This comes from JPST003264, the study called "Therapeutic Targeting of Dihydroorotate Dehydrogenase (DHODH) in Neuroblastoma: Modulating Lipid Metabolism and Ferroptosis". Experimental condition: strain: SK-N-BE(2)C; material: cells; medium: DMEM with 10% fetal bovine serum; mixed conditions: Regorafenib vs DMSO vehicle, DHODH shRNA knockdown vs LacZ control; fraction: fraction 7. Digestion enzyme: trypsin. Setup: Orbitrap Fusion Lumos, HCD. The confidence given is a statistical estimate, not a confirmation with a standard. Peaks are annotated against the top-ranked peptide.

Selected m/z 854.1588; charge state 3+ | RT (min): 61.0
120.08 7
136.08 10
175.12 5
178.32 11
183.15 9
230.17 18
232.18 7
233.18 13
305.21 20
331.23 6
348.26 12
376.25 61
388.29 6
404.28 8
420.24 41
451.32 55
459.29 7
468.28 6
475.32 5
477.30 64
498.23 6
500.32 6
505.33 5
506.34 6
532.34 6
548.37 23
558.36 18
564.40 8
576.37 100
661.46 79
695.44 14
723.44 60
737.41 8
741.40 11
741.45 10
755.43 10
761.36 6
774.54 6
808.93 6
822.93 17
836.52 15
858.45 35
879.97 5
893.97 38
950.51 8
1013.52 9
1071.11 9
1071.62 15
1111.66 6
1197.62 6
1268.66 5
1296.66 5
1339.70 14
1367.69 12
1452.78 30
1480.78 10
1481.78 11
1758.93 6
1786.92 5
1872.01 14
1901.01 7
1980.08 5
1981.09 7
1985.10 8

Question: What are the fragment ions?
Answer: y1 at 451.32 | y2 at 564.40 | y3 at 661.46 | y3++ at 331.23 | y4 at 774.54 | y17++ at 1071.11 | b1 at 420.24 | b4 at 761.36 | b11 at 1481.78 | b11++ at 741.40 | b12++ at 822.93 | b13++ at 858.45 | b14 at 1786.92 | b14++ at 893.97 | b15++ at 950.51 | b6-NH3 at 1013.52 | a14 at 1758.93 | PEDR internal at 498.23 | Y immonium at 136.08 | intact tag at 305.21 | y17++ iso1 at 1071.62

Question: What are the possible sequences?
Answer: [TMTpro]-DPEDRIPSPLGYAAIPIK[TMTpro] [0.99]

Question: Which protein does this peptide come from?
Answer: Ribosomal RNA-processing protein 7 homolog A (RRP7A, Q9Y3A4), residues 12 to 29.